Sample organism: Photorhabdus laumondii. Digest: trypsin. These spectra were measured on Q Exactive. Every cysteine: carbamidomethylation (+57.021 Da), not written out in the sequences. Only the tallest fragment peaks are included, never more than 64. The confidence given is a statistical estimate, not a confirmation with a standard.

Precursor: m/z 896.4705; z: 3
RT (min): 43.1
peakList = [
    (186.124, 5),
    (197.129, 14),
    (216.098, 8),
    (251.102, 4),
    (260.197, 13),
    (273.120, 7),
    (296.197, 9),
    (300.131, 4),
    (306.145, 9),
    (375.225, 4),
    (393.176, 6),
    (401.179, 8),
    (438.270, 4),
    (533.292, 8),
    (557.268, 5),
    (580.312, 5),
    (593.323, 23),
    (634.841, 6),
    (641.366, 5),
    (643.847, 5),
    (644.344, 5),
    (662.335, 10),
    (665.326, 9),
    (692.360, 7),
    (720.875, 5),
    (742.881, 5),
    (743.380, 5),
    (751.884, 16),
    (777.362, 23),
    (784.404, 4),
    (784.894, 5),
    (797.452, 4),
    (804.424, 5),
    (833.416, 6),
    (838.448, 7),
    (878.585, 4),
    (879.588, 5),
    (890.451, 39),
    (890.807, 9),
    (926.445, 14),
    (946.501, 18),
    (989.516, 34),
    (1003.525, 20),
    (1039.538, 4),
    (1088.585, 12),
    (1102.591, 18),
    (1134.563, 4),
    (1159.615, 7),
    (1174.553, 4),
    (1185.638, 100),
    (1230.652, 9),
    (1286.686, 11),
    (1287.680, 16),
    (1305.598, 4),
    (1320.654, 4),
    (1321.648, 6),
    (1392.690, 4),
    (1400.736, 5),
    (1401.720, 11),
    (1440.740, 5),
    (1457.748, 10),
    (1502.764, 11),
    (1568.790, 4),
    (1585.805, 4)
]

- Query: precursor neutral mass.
  2686.390 Da, where the mass equals 3 times (m/z − 1.00728).

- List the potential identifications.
  AAYSSGKPAIGVGAGNTPVVIDESADIK
Confidence in the match: very strong
Not ruled out: none

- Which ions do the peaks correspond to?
  260.197 y2; 375.225 y3; 533.292 y5; 662.335 y6; 777.362 y7; 890.451 y8; 989.516 y9; 1088.585 y10; 1185.638 y11; 593.323 y11(2+); 1286.686 y12; 643.847 y12(2+); 1400.736 y13; 1457.748 y14; 1585.805 y16; 306.145 b3; 393.176 b4; 665.326 b7; 833.416 b9; 946.501 b10; 1003.525 b11; 1102.591 b12; 1159.615 b13; 580.312 b13(2+); 1230.652 b14; 1287.680 b15; 644.344 b15(2+); 1401.720 b16; 1502.764 b17; 751.884 b17(2+); 634.841 y12-H2O(2+); 1440.740 y14-NH3; 1568.790 y16-NH3; 784.404 y16-H2O(2+); 784.894 y16-NH3(2+); 692.360 b16-H2O(2+); 742.881 b17-H2O(2+); 743.380 b17-NH3(2+); 186.124 int GK; 197.129 int PV; 216.098 int NT; 251.102 int YS; 273.120 int GNT; 296.197 int PVV; 300.131 int GAGN; 438.270 int PAIGV

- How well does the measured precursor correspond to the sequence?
  From the calculated m/z, 896.4677, an error of +3.1 ppm follows.

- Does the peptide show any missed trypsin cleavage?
  None.